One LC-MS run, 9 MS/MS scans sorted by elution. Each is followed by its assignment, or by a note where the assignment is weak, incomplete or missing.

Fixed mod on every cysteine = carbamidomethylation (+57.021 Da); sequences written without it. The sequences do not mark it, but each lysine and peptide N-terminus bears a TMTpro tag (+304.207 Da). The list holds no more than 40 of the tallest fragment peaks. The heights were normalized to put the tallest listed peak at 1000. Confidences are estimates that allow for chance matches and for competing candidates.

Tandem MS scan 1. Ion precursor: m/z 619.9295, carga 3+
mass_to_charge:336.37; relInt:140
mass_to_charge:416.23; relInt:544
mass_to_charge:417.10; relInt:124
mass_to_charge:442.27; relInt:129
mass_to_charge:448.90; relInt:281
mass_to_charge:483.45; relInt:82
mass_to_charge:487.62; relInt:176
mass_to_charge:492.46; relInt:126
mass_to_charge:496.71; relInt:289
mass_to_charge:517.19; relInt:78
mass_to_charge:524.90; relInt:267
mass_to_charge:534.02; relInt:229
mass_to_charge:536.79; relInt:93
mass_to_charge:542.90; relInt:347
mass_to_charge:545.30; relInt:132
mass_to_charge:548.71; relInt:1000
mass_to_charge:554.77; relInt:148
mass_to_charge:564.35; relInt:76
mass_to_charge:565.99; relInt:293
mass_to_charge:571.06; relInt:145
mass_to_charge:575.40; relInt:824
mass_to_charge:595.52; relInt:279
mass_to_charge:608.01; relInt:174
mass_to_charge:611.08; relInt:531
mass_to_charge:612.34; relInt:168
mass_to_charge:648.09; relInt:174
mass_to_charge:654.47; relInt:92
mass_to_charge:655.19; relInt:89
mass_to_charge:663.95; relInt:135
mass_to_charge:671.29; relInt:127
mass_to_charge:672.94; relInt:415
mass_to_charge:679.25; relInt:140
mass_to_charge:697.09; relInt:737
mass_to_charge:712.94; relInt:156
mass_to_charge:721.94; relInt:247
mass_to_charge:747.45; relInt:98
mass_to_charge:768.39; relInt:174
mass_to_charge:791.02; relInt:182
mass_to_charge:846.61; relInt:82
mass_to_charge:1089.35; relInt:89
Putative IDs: {"SGYSS[+79.9663]PGS[+79.9663]PGTPGSR": "70%", "SGYS[+79.9663]SPGS[+79.9663]PGTPGSR": "20%"}
Same sequence; the site is what is uncertain.
Organism: Mus musculus
Explained peaks for the first candidate: 336.37 = y7 2+, 416.23 = y4, 417.10 = y4 iso1, 496.71 = y10 2+, 517.19 = y5, 545.30 = b8-H3PO4 2+, 612.34 = b3, 671.29 = y7 or b10 2+, 672.94 = b11-H3PO4 2+, 712.94 = b11-H2O 2+, 721.94 = b11 2+, 768.39 = b5-H3PO4

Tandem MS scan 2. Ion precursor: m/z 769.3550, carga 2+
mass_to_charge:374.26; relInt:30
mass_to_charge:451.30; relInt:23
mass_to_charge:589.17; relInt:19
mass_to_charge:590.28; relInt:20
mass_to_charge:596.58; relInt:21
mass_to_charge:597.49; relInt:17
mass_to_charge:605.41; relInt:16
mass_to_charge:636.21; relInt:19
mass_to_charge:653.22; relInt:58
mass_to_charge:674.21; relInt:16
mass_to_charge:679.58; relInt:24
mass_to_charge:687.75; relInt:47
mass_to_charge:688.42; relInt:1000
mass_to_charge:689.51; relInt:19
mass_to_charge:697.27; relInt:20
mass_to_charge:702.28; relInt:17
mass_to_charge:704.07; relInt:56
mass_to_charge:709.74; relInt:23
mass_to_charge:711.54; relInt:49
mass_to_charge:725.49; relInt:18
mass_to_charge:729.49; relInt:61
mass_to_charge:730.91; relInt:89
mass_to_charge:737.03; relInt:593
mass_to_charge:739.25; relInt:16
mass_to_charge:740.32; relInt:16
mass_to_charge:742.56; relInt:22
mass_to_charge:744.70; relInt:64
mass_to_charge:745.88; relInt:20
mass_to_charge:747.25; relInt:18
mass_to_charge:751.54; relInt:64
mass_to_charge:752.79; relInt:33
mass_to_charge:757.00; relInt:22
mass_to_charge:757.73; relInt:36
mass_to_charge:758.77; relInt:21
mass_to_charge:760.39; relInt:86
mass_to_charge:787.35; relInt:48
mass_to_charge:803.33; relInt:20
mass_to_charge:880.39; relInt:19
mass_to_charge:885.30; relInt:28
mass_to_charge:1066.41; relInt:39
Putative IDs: {"S[+79.9663]GENIPM[+15.9949]AYR": "90%"}
Elemental formula: C56[13C]7H102N15[15N]2O23PS | Calculated mass: 1536.6968 Da | Mass error: -0.9 ppm | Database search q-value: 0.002 | Organism: Mus musculus
Explained peaks: 653.22 = y5, 674.21 = b4-H3PO4, 760.39 = parent-H2O 2+, 787.35 = b5-H3PO4, 885.30 = b5, 1066.41 = y9

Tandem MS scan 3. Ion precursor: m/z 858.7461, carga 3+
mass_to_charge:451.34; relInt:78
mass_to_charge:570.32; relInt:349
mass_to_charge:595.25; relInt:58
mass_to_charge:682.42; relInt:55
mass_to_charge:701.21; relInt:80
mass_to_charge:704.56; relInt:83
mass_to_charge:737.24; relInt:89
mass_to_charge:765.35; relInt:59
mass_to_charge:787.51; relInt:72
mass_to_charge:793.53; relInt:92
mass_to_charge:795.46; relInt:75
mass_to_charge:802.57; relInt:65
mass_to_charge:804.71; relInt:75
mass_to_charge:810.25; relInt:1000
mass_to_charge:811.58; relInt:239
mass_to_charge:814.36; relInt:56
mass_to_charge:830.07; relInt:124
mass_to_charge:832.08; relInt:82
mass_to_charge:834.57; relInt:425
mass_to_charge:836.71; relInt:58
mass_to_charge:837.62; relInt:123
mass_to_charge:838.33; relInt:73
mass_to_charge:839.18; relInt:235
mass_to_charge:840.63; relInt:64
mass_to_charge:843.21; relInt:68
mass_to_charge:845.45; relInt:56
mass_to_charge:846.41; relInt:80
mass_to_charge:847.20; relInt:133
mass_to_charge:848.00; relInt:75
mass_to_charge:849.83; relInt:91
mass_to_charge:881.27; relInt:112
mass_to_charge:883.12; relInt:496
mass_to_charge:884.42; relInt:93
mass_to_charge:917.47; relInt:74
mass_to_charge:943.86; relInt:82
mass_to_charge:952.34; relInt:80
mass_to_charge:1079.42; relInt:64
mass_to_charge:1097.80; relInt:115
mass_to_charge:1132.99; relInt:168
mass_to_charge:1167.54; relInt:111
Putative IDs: {"SMSSIPPYPASSLAGSS[+79.9663]PPGSGR": "85%"}
Elemental formula: C101[13C]7H174N27[15N]2O39PS | Calculated mass: 2573.2158 Da | Mass error: +0.3 ppm | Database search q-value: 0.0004 | Organism: Mus musculus
Explained peaks: 570.32 = y6, 704.56 = y15 2+, 737.24 = y7, 810.25 = b5, 834.57 = y17 2+, 838.33 = b14-H2O 2+, 847.20 = b14 2+, 881.27 = y9, 883.12 = y18 2+, 952.34 = y10, 1079.42 = b20-H3PO4 2+, 1167.54 = b8

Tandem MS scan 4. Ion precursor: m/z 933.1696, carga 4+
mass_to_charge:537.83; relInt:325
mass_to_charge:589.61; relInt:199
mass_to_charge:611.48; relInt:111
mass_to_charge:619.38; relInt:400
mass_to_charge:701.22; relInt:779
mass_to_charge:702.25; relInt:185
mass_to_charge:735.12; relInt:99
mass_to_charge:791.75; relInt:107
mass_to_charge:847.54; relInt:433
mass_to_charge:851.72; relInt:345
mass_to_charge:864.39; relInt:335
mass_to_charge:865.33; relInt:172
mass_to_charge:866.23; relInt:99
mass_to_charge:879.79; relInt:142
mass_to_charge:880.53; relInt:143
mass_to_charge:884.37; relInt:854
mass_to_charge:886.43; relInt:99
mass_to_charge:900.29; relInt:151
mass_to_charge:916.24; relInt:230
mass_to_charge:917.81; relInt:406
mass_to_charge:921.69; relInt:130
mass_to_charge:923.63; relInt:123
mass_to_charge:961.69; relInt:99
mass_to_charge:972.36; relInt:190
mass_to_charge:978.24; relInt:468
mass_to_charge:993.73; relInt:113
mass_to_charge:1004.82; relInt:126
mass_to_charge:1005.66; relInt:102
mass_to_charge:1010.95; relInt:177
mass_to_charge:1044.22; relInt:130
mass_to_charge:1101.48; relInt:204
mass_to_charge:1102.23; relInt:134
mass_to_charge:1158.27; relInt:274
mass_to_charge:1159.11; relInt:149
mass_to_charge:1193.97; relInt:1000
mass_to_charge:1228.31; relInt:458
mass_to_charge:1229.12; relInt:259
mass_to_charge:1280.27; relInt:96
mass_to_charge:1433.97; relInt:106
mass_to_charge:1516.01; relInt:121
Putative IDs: {"NLNNSNLFSPVNHDSEDLAS[+79.9663]PSEYPENGER": "60%", "NLNNSNLFSPVNHDSEDLASPS[+79.9663]EYPENGER": "20%"}
Same sequence; the site is what is uncertain.
Organism: Mus musculus
Explained peaks for the first candidate: 537.83 = b7 2+, 589.61 = y10 2+, 611.48 = b8 2+, 701.22 = y6, 702.25 = y6 iso1, 847.54 = b5, 864.39 = y7, 865.33 = y7 iso1, 961.69 = b6 or y25 3+, 1044.22 = b16 2+, 1101.48 = b17 2+, 1158.27 = b18 2+, 1193.97 = b19 2+, 1228.31 = b20-H3PO4 2+, 1433.97 = b23 2+

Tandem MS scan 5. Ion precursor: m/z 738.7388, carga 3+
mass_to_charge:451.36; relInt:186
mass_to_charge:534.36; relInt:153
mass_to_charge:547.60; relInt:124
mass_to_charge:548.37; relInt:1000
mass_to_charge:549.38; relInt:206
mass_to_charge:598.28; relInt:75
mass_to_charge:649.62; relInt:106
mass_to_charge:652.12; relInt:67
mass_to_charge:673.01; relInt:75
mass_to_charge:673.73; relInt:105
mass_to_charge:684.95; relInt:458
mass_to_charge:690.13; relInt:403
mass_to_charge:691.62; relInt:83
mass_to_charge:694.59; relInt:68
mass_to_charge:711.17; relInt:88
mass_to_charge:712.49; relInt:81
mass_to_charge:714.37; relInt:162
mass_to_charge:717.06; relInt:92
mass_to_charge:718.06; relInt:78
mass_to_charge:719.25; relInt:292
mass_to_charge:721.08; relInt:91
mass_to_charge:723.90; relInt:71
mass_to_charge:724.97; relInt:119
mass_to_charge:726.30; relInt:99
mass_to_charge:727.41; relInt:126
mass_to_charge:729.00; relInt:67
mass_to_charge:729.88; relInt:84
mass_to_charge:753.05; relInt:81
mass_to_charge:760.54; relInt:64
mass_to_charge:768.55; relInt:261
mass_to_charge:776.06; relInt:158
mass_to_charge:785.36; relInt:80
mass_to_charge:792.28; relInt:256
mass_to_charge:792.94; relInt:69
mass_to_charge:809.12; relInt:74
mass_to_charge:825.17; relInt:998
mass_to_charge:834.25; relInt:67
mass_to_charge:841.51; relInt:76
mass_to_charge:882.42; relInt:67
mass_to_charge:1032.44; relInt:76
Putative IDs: {"QQGVDSLS[+79.9663]PVASLPK": "75%", "QQGVDSLSPVAS[+79.9663]LPK": "10%"}
Same sequence; the site is what is uncertain.
Explained peaks for the first candidate: 451.36 = y1, 548.37 = y2, 549.38 = y2 iso1, 649.62 = b10-H3PO4 2+, 684.95 = b11-H3PO4 2+, 724.97 = b11-H2O 2+, 768.55 = b12-H2O 2+, 825.17 = b13-H2O 2+, 1032.44 = b7

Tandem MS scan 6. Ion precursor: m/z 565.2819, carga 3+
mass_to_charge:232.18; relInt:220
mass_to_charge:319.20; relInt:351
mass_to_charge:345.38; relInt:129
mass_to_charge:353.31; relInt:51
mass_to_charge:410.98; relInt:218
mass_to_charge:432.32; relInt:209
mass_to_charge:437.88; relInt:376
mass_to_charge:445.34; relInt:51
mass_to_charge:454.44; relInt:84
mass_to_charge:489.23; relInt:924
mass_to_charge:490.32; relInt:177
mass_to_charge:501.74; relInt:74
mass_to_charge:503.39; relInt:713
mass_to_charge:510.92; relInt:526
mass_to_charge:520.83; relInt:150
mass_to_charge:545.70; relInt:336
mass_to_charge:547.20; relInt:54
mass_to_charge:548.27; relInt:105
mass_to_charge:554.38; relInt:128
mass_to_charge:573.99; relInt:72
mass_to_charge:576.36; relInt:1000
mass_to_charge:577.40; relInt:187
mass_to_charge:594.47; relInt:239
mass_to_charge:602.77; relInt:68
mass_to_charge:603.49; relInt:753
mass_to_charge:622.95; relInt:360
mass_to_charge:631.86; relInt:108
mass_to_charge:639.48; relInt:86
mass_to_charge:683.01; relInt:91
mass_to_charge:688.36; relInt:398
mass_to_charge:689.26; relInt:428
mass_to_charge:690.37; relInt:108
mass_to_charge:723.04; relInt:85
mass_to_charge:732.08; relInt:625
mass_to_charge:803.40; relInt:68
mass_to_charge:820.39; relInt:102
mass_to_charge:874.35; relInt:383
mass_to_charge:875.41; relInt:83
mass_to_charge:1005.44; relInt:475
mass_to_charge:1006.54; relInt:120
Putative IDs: {"LS[+79.9663]SMAMISGLSGR": "50%", "LSS[+79.9663]MAMISGLSGR": "45%"}
Same sequence; the site is what is uncertain.
Organism: Mus musculus
Explained peaks for the first candidate: 232.18 = y2, 319.20 = y3, 345.38 = y7 2+, 353.31 = b4-H3PO4 2+, 410.98 = y8 2+, 432.32 = y4, 454.44 = b6-H3PO4 2+, 489.23 = y5, 490.32 = y5 iso1, 503.39 = b6 2+, 510.92 = b7-H3PO4 2+, 554.38 = b8-H3PO4 2+, 576.36 = y6, 577.40 = y6 iso1, 594.47 = b8-H2O 2+, 603.49 = b8 2+, 622.95 = b9-H2O 2+, 631.86 = b9 2+, 639.48 = b10-H3PO4 2+, 683.01 = b11-H3PO4 2+, 688.36 = b10 2+, 689.26 = y7, 690.37 = y7 iso1, 723.04 = b11-H2O 2+, 732.08 = b11 2+, 803.40 = b4, 820.39 = y8, 874.35 = b5, 875.41 = b5 iso1, 1005.44 = b6, 1006.54 = b6 iso1

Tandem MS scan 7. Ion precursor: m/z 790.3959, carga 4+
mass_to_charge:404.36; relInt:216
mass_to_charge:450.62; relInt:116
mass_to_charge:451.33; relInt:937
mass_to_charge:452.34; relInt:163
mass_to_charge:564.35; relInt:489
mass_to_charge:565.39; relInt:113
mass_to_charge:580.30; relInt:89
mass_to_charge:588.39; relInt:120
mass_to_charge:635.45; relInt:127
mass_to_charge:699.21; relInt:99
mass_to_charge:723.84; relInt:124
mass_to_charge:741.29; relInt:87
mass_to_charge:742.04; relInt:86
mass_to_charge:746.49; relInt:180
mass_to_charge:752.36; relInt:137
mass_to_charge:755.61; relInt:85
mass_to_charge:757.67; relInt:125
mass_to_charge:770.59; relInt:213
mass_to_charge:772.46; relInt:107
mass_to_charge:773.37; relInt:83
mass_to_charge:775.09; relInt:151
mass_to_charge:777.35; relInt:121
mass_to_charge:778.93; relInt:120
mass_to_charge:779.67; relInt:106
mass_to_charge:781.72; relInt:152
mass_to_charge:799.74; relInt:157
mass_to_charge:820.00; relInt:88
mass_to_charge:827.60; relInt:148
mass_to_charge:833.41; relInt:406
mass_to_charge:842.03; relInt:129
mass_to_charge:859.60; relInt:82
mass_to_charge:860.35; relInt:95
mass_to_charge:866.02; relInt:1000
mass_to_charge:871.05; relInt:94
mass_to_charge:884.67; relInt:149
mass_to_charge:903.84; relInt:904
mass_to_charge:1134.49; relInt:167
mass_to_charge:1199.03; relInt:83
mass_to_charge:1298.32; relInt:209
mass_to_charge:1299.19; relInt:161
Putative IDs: {"VPSPVSS[+79.9663]EDDLQEEEQLEQAIK": "45%", "VPSPVS[+79.9663]SEDDLQEEEQLEQAIK": "30%", "VPS[+79.9663]PVSSEDDLQEEEQLEQAIK": "15%"}
Same sequence; the site is what is uncertain.
Organism: Mus musculus
Explained peaks for the first candidate: 404.36 = b1, 451.33 = y1, 452.34 = y1 iso1, 564.35 = y2, 565.39 = y2 iso1, 588.39 = b3, 635.45 = y3, 746.49 = y4-NH3, 820.00 = b12 2+, 884.67 = b13 2+, 1134.49 = b17 2+, 1199.03 = b18 2+, 1298.32 = b20 2+

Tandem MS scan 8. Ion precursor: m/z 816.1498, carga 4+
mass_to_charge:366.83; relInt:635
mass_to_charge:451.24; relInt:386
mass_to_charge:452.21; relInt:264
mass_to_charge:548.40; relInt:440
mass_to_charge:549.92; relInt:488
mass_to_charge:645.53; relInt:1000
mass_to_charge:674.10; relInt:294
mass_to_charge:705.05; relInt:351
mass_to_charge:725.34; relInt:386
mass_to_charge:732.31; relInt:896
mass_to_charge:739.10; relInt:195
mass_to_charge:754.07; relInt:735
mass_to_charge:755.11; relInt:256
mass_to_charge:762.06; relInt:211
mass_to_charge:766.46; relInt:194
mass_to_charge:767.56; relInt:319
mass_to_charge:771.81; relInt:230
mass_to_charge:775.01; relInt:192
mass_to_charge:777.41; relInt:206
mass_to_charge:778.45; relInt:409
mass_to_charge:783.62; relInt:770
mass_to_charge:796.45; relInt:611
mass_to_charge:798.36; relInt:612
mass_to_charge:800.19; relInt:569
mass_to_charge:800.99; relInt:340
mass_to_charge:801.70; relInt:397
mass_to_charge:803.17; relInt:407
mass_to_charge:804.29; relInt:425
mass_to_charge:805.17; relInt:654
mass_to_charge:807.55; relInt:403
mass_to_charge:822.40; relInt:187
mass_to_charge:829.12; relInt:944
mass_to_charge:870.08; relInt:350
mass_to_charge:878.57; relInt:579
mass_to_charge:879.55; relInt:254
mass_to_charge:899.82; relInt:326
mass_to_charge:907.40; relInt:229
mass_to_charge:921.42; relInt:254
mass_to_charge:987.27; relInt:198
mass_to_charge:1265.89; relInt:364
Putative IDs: {"FPSWVTFEDNEVGCPS[+79.9663]PPVPSPK": "90%"}
Elemental formula: C134[13C]14H220N29[15N]4O45PS | Calculated mass: 3260.5750 Da | Mass error: -1.5 ppm | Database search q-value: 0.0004 | Organism: Mus musculus
Explained peaks: 366.83 = y4 2+, 451.24 = y1, 548.40 = y2, 645.53 = y9 2+, 705.05 = y11-H3PO4 2+, 725.34 = y10 2+, 732.31 = y4, 754.07 = y11 2+, 803.17 = y12 2+, 822.40 = b4, 829.12 = b11 2+, 878.57 = b12 2+, 907.40 = b13 2+, 921.42 = b5, 987.27 = b14 2+, 1265.89 = b19 2+

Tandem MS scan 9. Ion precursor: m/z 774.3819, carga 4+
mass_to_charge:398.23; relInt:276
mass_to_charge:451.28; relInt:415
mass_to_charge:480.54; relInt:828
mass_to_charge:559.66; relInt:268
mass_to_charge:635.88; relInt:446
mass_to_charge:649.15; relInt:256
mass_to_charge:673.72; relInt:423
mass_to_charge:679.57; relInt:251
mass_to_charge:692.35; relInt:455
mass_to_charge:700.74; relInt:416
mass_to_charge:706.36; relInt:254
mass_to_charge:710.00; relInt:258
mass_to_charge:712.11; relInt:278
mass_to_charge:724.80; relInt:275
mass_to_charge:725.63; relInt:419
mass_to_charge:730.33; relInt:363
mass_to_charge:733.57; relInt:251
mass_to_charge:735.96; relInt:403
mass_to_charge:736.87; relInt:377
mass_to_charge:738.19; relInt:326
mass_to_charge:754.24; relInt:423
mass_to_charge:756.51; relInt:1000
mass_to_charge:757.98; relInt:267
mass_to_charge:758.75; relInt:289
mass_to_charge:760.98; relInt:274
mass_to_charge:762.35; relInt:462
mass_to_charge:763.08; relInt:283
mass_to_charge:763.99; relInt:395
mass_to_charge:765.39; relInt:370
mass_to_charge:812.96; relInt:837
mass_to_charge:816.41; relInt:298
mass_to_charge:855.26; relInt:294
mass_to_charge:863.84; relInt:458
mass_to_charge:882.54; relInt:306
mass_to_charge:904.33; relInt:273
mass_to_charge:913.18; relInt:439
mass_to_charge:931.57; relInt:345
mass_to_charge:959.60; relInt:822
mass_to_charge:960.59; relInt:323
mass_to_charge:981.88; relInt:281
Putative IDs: {"SVSCS[+79.9663]DLTENFAEPTLPGLYLLQR": "40%", "SVS[+79.9663]CSDLTENFAEPTLPGLYLLQR": "25%", "SVSCSDLT[+79.9663]ENFAEPTLPGLYLLQR": "15%", "S[+79.9663]VSCSDLTENFAEPTLPGLYLLQR": "10%"}
Same sequence; the site is what is uncertain.
Organism: Mus musculus
Explained peaks for the first candidate: 398.23 = y3-H2O, 692.35 = y5, 700.74 = y12 2+, 735.96 = y13 2+, 738.19 = b4, 863.84 = b13-H3PO4 2+, 913.18 = b13 2+, 959.60 = y8, 960.59 = y8 iso1, 981.88 = y17 2+

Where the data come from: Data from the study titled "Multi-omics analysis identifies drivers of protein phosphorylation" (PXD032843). The sample derives from Mus musculus. Sample details: strain: Collaborative Cross strains (mixed in multiplex); material: kidney; treatment: fasted 6 hours; extract: Fe-NTA phosphopeptide enrichment; multiplexed samples: male and female mice of 58 Collaborative Cross strains plus pooled reference. Digestion enzyme: trypsin. Fragmentation was carried out by CID. Expect fragment mass errors of up to 0.5 m/z.